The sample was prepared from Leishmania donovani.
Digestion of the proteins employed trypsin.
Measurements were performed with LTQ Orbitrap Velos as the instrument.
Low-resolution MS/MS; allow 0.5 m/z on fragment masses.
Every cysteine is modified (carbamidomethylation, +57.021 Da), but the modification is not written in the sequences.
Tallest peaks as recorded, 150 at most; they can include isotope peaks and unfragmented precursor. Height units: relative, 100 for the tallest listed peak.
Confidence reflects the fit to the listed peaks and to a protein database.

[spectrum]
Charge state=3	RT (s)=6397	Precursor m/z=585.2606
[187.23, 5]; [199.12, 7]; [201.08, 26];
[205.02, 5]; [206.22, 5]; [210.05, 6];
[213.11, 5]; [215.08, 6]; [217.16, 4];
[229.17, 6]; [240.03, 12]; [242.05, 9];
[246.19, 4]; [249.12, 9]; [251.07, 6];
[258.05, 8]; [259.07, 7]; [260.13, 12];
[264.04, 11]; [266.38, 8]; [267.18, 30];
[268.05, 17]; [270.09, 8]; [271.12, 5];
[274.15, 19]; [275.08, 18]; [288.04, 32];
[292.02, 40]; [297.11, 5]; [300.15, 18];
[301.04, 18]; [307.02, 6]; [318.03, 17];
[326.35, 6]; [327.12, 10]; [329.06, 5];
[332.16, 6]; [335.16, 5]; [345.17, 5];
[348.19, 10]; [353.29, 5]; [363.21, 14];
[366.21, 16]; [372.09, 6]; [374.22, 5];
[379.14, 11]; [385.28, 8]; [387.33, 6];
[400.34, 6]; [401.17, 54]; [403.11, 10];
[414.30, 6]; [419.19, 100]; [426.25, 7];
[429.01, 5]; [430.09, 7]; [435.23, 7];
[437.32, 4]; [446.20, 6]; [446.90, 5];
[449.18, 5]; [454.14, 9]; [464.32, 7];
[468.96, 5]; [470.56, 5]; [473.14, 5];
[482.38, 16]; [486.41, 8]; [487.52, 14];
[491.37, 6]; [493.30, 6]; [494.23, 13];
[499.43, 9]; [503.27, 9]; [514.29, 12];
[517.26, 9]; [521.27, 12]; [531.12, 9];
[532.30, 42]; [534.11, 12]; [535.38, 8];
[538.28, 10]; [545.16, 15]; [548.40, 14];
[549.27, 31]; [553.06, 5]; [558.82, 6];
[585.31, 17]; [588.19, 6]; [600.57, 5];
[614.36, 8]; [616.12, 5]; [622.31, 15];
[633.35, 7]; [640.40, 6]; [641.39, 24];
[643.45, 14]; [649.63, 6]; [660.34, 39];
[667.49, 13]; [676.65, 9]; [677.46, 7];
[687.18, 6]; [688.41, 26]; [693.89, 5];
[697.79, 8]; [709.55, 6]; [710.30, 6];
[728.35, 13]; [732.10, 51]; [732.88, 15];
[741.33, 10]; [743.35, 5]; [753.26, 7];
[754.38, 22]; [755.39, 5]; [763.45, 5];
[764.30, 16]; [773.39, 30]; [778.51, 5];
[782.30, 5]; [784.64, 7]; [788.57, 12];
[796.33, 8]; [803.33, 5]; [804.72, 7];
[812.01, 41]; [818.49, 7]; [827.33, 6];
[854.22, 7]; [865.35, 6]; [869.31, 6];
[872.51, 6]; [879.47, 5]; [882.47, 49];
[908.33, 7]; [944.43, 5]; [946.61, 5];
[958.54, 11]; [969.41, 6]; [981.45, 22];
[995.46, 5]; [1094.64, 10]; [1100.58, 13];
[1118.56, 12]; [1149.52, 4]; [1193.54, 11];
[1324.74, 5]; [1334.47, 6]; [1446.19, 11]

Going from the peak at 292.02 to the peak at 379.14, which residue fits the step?
The peaks are 87.12 apart, matching serine (S) with residue mass 87.03.

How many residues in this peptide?
Residue count: 14.

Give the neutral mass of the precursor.
Result 1752.760 Da; calc: (m/z − 1.00728) × 3.

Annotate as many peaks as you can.
732.10 y12 2+, 882.47 y7, 812.01 y13 2+, 292.02 b2, 773.39 b6, 688.41 y11 2+, 641.39 y5, 754.38 y6, 981.45 y8, 274.15 b2-H2O, 363.21 y3, 548.40 b9-H2O 2+, 494.23 y4, 1118.56 y9, 379.14 b3, 264.04 a2, 491.37 y8 2+, 755.39 y6 M+1, 345.17 y3-H2O

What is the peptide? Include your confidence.
1. MCSPCHVQLFMSEK (near certain, 99%)

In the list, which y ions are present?
y3, y4, y5, y6, y7, y8, y9, y11, y12 and y13.

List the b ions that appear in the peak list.
b2, b3 and b6.

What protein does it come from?
Ribosomal protein L22p/L17e, putative (LdCL_320009300, A0A3S7X567), residues 140 to 153; the same sequence is also encoded elsewhere (other genes: 2).